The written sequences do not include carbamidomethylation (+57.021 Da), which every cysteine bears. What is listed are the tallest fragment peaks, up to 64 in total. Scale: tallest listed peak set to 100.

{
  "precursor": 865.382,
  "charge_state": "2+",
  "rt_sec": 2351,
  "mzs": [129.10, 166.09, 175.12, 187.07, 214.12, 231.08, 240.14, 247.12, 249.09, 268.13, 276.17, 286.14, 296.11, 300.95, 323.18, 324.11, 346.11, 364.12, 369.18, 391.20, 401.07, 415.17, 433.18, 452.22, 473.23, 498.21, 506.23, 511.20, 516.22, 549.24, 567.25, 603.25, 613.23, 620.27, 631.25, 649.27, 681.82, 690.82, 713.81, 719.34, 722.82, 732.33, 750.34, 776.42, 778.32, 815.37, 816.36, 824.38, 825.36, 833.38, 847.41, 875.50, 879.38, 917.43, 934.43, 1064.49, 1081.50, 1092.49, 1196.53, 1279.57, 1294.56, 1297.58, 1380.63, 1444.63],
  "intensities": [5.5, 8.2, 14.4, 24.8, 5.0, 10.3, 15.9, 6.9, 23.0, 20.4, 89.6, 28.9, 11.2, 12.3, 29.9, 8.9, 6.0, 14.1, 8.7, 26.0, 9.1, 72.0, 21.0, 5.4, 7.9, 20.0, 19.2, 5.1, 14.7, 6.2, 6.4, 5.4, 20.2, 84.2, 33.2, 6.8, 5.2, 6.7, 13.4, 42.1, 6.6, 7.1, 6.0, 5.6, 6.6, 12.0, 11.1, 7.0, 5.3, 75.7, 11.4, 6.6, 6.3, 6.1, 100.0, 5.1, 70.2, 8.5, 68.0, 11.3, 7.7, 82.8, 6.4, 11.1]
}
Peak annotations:
175.12,y1 +R
276.17,y2 +T
391.20,y3 +D
506.23,y4 +D
620.27,y5 +N
719.34,y6 +V
833.38,y7 +N
934.43,y8 +T
1081.50,y9 +F
1196.53,y10 +D
1297.58,y11 +T
1444.63,y12 +M(ox)
722.82,y12++
187.07,b2 +EG
286.14,b3 +V
433.18,b4 +M(ox)
815.37,y7-H2O
816.36,y7-NH3
1064.49,y9-NH3
1279.57,y11-H2O
1380.63,y12-CH4SO
690.82,y12-CH4SO++
713.81,y12-H2O++
268.13,b3-H2O
369.18,b4-CH4SO
415.17,b4-H2O
516.22,b5-H2O
631.25,b6-H2O
732.33,b7-CH4SO
778.32,b7-H2O
214.12,int. NV
231.08,int. M(ox)T-H2O
247.12,int. VM(ox)
249.09,int. M(ox)T
346.11,int. M(ox)TD-H2O
364.12,int. M(ox)TD
511.20,int. M(ox)TDF
First choice: EGVM(ox)TDFTNVNDDTR, 99%
Molecular formula: C69H108N20O30S | Calculated monoisotopic mass: 1728.7261 Da | Intensity explained: 81% | Bonds covered: 13 of 14 | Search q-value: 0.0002 | Source protein: Tagatose-6-phosphate kinase (pfkB, A0A7Z8CY49) | Taxon: Carnobacterium divergens

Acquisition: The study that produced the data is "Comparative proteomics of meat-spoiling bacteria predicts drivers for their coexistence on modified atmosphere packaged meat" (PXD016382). Recorded for this sample: material: bacterial cells; medium: meat simulation medium; time: exponential growth phase. The proteins were cleaved with trypsin. Acquisition: HCD on Q Exactive HF-X.